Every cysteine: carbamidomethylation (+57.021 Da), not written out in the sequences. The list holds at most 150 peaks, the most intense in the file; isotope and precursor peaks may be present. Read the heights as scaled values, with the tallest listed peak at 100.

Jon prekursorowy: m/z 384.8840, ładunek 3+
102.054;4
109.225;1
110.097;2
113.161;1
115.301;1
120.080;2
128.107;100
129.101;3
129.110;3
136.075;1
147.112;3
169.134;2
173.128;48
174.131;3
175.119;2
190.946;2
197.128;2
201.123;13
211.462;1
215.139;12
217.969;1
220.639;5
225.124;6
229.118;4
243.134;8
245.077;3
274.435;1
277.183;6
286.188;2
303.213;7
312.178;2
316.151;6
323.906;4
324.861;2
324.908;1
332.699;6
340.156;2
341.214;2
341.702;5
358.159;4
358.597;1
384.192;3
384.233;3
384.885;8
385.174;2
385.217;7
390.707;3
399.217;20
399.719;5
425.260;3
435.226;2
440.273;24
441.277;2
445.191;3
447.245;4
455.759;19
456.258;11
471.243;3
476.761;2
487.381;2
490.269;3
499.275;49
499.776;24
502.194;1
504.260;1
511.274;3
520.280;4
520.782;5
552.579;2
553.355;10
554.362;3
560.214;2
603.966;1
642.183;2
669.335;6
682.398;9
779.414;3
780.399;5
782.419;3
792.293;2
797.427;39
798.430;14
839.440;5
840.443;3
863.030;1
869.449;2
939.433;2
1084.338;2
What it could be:
- [Acetyl]-LSLDELHRK	0.99
Chemical formula: C50H85N15O16
Calculated monoisotopic mass: 1151.6299 Da
Matched intensity: 84%
Backbone bonds with an ion: 8 of 8
Protein: Sodium/potassium-transporting ATPase subunit alpha-1 (ATP1A1, P05023)
Protein's organism: Homo sapiens
Observed mass: 1151.630 Da
Assignments: 147.112 [y(1)] | 303.213 [y(2)] | 440.273 [y(3)] | 220.639 [y(3)^2] | 553.355 [y(4)] | 277.183 [y(4)^2] | 682.398 [y(5)] | 341.702 [y(5)^2] | 797.427 [y(6)] | 399.217 [y(6)^2] | 455.759 [y(7)^2] | 499.275 [y(8)^2] | 243.134 [b(2)] | 471.243 [b(4)] | 129.101 [y(1)-18] | 286.188 [y(2)-17] | 332.699 [y(5)-18^2] | 779.414 [y(6)-18] | 780.399 [y(6)-17] | 390.707 [y(6)-17^2] | 447.245 [y(7)-17^2] | 490.269 [y(8)-18^2] | 225.124 [b(2)-18] | 128.107 [a(1)] | 215.139 [a(2)] | 384.885 [p^3] | 173.128 [internal SL-28] | 201.123 [internal SL] | 229.118 [internal LD] | 245.077 [internal DE] | 316.151 [internal SLD] | 358.159 [internal LDE] | 445.191 [internal SLDE] | 102.054 [immonium E] | 129.110 [a(1) M+1] | 174.131 [internal SL-28 M+1] | 385.217 [p^3 M+1] | 399.719 [y(6)^2 M+1] | 441.277 [y(3) M+1] | 456.258 [y(7)^2 M+1] | 499.776 [y(8)^2 M+1] | 554.362 [y(4) M+1] | 798.430 [y(6) M+1]

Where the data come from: The sample under study is from Homo sapiens. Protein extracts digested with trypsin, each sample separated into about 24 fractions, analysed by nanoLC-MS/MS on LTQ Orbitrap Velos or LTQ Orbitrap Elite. The protease here was trypsin. Precursor fragmentation: HCD.